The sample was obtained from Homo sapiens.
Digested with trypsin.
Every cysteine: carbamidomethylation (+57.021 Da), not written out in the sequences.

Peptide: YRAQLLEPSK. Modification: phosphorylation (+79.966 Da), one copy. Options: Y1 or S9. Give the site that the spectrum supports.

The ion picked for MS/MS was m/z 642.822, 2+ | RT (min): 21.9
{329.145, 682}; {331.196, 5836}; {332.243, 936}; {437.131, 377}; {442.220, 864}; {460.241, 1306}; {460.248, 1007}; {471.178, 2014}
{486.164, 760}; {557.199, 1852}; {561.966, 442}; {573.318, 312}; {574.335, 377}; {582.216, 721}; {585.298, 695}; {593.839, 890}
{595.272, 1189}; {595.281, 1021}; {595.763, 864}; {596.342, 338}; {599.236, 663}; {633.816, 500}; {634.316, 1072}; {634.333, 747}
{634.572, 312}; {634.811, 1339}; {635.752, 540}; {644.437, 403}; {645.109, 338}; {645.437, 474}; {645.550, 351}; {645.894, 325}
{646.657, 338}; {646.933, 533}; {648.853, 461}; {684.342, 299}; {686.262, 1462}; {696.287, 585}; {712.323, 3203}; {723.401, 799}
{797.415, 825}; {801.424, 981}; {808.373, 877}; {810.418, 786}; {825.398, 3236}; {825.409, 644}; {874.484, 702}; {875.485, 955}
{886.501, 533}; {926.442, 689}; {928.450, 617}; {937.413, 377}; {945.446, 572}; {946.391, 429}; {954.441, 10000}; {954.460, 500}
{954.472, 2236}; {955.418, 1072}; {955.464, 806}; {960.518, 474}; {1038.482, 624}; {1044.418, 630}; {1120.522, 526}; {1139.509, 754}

Fits Y1, not S9: y(3) at 331.196, b(6) at 825.398 and b(7) at 954.441. Answer: Y1 (Y(+79.97)RAQLLEPSK).

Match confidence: firm
Annotation:
954.441: b(7)
331.196: y(3)
825.398: b(6)
712.323: b(5)
471.178: b(3)
460.241: y(4)
634.316: precursor-NH3++
593.839: precursor-H3PO4++
808.373: b(6)-NH3
582.216: b(4)-NH3
599.236: b(4)
1120.522: b(9)-H2O
633.816: precursor-H2O++
937.413: b(7)-NH3
573.318: y(5)